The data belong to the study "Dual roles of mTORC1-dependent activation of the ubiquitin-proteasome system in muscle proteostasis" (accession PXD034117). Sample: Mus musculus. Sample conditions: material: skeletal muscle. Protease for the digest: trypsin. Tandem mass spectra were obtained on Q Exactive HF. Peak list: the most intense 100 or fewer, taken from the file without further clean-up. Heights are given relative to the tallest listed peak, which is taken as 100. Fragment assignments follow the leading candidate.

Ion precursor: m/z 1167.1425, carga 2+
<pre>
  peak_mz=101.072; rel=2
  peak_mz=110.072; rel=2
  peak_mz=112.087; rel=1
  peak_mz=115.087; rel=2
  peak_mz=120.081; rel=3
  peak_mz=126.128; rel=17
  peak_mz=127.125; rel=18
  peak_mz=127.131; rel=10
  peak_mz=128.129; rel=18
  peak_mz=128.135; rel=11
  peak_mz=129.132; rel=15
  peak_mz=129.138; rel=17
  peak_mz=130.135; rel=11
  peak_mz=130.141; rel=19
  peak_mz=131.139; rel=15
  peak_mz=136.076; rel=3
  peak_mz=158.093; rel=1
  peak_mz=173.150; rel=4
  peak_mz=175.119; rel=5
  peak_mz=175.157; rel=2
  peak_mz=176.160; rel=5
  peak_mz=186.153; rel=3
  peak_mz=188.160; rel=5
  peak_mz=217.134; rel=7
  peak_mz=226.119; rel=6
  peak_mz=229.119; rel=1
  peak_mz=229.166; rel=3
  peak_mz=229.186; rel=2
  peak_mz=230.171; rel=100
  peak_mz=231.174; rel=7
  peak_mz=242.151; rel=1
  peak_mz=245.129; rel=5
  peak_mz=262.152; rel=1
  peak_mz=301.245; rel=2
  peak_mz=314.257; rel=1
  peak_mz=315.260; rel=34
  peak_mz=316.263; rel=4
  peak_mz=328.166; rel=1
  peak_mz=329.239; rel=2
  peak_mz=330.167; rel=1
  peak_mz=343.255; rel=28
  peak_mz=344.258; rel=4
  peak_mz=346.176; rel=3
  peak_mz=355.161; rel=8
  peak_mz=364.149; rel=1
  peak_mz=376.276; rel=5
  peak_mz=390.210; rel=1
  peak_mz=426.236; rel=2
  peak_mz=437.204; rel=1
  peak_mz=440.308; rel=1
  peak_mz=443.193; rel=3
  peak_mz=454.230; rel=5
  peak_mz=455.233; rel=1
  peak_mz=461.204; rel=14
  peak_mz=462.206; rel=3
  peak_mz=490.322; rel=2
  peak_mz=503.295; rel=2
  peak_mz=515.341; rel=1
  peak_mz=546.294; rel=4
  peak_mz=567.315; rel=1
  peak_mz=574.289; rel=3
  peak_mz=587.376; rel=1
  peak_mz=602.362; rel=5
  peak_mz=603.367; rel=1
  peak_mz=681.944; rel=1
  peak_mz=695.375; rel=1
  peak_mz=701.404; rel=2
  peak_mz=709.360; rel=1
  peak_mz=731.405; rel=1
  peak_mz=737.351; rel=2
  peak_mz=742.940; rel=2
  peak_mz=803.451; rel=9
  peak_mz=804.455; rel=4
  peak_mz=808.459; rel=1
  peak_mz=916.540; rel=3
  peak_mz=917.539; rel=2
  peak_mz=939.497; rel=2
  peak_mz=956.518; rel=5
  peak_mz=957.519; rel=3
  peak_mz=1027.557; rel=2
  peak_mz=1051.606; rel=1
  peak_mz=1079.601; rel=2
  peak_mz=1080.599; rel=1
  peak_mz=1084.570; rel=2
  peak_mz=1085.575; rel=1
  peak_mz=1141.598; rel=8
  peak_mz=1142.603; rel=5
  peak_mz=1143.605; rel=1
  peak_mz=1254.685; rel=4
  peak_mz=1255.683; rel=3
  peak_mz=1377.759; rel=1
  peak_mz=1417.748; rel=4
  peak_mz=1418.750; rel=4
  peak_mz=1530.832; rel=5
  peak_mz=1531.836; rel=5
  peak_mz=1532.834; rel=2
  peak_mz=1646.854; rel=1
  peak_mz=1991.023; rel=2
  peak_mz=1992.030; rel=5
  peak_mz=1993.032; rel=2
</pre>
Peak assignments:
175.12: y1 +R
262.15: y2 +S
390.21: y3 +Q
503.30: y4 +L
602.36: y5 +V
731.41: y6 +E
956.52: y8 +PQ
1027.56: y9 +A
1084.57: y10 +G
1141.60: y11 +G
1254.69: y12 +I
1417.75: y13 +Y
1530.83: y14 +I
1991.02: y18
343.26: b1 +(tmt)-I
440.31: b2 +P
587.38: b3 +F
803.45: b5 +TD
916.54: b6 +I
1079.60: b7 +Y
1377.76: b11
158.09: y1-NH3
939.50: y8-NH3
315.26: a1
1051.61: a7
226.12: internal-GAP
328.17: internal-PFT-H2O
330.17: internal-TDI
346.18: internal-PFT
355.16: internal-PQE
364.15: internal-FTD
454.23: internal-PQEV
461.20: internal-PFTD
567.32: internal-PQEVL
574.29: internal-PFTDI
695.38: internal-PQEVLQ
737.35: internal-PFTDIY
101.07: Imm-Q
112.09: Imm-R-NH3
120.08: Imm-F
136.08: Imm-Y
230.17: tag ion
126.13: reporter
127.13: reporter
127.13: reporter
128.13: reporter
128.14: reporter
129.13: reporter
129.14: reporter
130.14: reporter
130.14: reporter
131.14: reporter
231.17: tag ion M+1
316.26: a1 M+1
344.26: b1 M+1
455.23: internal-PQEV M+1
462.21: internal-PFTD M+1
603.37: y5 M+1
804.46: b5 M+1
917.54: b6 M+1
957.52: y8 M+1
1080.60: b7 M+1
1085.58: y10 M+1
1142.60: y11 M+1
1143.61: y11 M+2
1255.68: y12 M+1
1418.75: y13 M+1
1531.84: y14 M+1
1532.83: y14 M+2
1992.03: y18 M+1
1993.03: y18 M+2
Proposed sequence: (tmt)-IPFTDIYIGGAPQEVLQSR 0.99
Chemical formula: C104[13C]4H170N25[15N]O31; Share of listed intensity explained: 87%; Bond coverage: 16 of 18; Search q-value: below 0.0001; Precursor neutral mass: 2332.270 Da; Order taken from the database: T4-D5, P12-Q13